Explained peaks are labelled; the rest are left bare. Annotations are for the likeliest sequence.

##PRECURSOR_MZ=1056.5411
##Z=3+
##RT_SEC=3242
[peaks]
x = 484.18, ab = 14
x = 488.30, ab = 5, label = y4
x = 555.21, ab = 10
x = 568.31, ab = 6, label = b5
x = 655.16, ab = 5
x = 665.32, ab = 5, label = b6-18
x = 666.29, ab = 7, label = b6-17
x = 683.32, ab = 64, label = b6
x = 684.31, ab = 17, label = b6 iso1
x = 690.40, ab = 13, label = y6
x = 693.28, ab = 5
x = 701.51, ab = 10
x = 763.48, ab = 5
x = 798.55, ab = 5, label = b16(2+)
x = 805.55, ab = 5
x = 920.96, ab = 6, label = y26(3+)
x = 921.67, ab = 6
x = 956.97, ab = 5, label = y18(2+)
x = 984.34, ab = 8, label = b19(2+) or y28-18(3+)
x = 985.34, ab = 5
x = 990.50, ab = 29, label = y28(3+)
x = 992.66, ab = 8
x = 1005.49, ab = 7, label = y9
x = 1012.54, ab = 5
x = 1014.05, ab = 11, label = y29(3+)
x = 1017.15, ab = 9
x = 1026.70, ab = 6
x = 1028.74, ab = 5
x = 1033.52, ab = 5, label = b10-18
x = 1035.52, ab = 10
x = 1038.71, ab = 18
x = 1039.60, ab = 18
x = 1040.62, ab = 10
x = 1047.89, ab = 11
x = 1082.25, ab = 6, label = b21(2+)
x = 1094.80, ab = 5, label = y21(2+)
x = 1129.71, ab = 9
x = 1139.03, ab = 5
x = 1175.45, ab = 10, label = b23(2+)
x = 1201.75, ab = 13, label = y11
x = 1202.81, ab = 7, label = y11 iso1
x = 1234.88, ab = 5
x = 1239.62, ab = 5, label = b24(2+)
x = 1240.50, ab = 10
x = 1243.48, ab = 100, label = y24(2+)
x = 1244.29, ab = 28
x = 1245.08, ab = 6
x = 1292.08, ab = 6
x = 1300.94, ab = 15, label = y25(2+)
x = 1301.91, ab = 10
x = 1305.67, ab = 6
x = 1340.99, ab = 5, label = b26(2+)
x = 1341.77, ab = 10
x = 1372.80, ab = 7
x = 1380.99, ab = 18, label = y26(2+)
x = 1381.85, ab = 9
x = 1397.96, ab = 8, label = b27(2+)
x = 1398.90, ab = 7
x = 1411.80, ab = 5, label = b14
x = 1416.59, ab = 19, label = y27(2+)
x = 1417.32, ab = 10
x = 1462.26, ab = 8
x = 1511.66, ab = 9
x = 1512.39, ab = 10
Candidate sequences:
  KAHAC(cam)DPLSAFGGVIATNRPVSVEMANQVK (99%)
Chemical formula: C136H223N41O42S2; Calculated mass: 3166.6016 Da; Precursor error: -0.0 ppm; Share of listed intensity explained: 56%; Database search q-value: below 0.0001; Protein: Bifunctional purine biosynthesis protein PurH (purH, U1F9S8)

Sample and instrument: Species: Cutibacterium granulosum DSM 20700. The peptides come from proteins digested with trypsin. Fragmentation was carried out by CID, with Orbitrap Fusion Lumos as the instrument. The fragment scans are low resolution (about ±0.5 m/z).